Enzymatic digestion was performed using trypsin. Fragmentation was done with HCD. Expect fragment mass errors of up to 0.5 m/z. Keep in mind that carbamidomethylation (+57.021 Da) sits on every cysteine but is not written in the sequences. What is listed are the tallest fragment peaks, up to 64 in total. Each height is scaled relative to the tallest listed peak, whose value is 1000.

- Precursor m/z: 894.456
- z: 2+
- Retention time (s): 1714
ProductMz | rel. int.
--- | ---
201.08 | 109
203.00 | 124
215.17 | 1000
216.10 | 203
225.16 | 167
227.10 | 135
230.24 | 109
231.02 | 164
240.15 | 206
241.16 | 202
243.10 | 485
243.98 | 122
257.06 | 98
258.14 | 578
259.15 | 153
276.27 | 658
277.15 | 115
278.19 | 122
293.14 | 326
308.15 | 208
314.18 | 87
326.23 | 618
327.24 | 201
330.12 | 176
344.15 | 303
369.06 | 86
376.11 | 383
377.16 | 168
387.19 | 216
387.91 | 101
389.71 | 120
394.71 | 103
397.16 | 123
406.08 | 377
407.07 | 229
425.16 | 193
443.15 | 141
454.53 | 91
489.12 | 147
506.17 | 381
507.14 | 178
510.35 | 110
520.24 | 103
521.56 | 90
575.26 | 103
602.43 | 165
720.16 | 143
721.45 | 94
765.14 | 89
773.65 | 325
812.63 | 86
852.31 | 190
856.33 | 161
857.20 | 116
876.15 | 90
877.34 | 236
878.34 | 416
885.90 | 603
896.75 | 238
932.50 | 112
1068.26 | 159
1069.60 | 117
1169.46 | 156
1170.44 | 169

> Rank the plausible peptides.
EITVEAGRPDTITEEK
Match confidence: 99%

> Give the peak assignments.
215.17 = a2; 225.16 = b2-H2O; 243.10 = b2; 276.27 = y2; 326.23 = b3-H2O; 344.15 = b3; 387.19 = y3-H2O; 425.16 = b4-H2O; 443.15 = b4; 489.12 = y4-NH3; 506.17 = y4; 720.16 = y6; 773.65 = y14++; 856.33 = b8; 885.90 = precursor-H2O++; 932.50 = y8; 1169.46 = b11

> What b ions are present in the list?
b2, b3, b4, b8 and b11.

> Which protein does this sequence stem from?
Oxygen-independent coproporphyrinogen-III oxidase-like protein HemZ (hemZ, Q796V8), residues 263 to 278.